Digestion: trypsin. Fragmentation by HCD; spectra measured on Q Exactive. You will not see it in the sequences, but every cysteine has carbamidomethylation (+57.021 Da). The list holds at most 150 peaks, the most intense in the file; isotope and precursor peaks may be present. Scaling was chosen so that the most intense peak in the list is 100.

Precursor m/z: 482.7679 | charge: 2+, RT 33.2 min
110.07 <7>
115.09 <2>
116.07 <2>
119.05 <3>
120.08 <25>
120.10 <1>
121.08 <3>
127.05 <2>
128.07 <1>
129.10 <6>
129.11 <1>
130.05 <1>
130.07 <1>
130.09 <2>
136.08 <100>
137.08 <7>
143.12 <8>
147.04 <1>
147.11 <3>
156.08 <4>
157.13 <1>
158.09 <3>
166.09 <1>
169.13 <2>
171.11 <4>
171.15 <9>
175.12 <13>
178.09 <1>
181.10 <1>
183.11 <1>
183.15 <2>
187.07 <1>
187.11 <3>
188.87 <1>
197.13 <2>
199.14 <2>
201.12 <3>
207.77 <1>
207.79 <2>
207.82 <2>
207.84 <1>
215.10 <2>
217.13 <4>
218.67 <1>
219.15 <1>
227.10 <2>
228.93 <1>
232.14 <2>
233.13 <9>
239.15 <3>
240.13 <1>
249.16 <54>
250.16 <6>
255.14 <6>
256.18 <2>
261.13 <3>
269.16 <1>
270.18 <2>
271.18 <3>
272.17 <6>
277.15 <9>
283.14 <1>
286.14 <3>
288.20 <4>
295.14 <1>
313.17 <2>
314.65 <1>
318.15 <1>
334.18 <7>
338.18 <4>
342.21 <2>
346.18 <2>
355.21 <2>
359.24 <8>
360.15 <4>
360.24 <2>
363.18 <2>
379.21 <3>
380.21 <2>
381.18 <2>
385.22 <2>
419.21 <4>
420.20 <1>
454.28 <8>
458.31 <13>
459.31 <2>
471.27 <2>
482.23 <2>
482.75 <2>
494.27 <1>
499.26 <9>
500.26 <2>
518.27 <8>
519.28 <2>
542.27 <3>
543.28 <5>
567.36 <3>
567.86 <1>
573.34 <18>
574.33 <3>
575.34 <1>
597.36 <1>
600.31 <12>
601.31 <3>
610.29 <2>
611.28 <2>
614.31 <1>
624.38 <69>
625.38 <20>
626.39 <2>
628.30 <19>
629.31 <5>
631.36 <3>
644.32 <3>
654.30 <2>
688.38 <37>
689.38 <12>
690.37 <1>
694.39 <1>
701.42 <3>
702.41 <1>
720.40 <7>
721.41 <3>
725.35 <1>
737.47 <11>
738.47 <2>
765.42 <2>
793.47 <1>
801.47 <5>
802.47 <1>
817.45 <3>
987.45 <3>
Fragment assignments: 129.11 imm(R), 136.08 imm(Y), 137.08 imm(Y)+i, 158.09 y1-17, 175.12 y1, 249.16 a2, 250.16 a2+i, 255.14 y2-17, 270.18 GLV internal, 272.17 y2, 277.15 b2, 334.18 b3, 355.21 y3-64, 419.21 y3, 454.28 y4-64, 500.26 y4-18, 518.27 y4, 519.28 y4+i, 567.36 y5-64, 624.38 y6-64, 625.38 y6-64+i, 626.39 y6-64+2i, 631.36 y5, 688.38 y6, 689.38 y6+i, 737.47 y7-64, 738.47 y7-64+i, 801.47 y7, 802.47 y7+i
Ranking: {"YLGLVM(ox)PR": "very high, 98%"}
Modifications: oxidation on M6 | Molecular formula: C44H73N11O11S | Error: +0.1 ppm | Share of listed intensity explained: 55% | Measured neutral mass: 963.521 Da | Order not shown by the fragments: none